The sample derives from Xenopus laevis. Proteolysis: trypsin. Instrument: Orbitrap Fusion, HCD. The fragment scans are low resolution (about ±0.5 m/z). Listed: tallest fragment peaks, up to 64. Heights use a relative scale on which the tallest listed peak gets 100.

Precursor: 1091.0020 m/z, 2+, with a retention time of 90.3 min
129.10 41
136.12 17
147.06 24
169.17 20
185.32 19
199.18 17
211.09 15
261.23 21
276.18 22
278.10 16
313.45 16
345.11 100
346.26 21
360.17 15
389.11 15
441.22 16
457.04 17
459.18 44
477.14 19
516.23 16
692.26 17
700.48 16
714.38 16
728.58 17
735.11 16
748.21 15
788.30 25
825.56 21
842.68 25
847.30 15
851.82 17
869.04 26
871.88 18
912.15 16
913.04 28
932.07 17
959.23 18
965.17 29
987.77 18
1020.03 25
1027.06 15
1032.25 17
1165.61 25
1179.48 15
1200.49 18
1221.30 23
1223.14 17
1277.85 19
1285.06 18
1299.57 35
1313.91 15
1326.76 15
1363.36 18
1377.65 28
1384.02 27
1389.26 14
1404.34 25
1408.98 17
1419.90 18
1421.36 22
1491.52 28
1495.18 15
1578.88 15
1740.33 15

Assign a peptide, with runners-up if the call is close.
(pyro)-QFVTFEGSHYFYSPYPTK
Assignment confidence: firm, 98%

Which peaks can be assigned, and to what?
- y1, 147.06
- y3, 345.11
- y6, 692.26
- y9, 1165.61
- y13++, 788.30
- b4, 459.18
- b6, 735.11
- b10, 1179.48
- y1-H2O, 129.10
- b4-H2O, 441.22
- immonium Y, 136.12

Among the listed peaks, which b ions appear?
b4, b6 and b10.

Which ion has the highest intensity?
The peak at m/z 345.11 is y3: the last 3 residues (PTK), charge 1+.